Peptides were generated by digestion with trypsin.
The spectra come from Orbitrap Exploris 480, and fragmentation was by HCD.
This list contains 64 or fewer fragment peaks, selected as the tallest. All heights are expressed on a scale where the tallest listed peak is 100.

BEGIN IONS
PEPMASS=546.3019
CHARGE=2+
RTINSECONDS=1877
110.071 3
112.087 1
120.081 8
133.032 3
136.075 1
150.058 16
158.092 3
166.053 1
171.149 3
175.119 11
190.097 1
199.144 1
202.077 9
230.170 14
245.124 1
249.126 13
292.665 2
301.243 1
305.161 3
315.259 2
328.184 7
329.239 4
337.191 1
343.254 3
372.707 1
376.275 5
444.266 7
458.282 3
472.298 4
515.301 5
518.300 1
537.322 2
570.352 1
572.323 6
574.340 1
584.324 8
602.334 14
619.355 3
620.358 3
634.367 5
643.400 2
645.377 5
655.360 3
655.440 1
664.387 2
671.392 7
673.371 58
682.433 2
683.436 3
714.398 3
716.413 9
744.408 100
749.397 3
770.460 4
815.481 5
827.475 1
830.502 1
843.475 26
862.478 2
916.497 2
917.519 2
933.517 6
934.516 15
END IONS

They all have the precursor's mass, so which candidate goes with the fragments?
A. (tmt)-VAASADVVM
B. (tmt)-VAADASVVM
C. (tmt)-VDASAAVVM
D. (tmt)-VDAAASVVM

The answer is C. Ion matches (b and y): 5 for A, 5 for B, 9 for C and 7 for D.

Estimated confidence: 99%
What each peak is: y1 = 150.058, int(VV-CO) = 171.149, int(VV) = 199.144, intact tag = 230.170, y2 = 249.126, a1 = 301.243, b1 = 329.239, b2 = 444.266, b3 = 515.301, a4 = 574.340, b4-H2O = 584.324, b4 = 602.334, a5 = 645.377, b5-H2O = 655.360, b5 = 673.371, a6 = 716.413, b6 = 744.408, a7 = 815.481, b7 = 843.475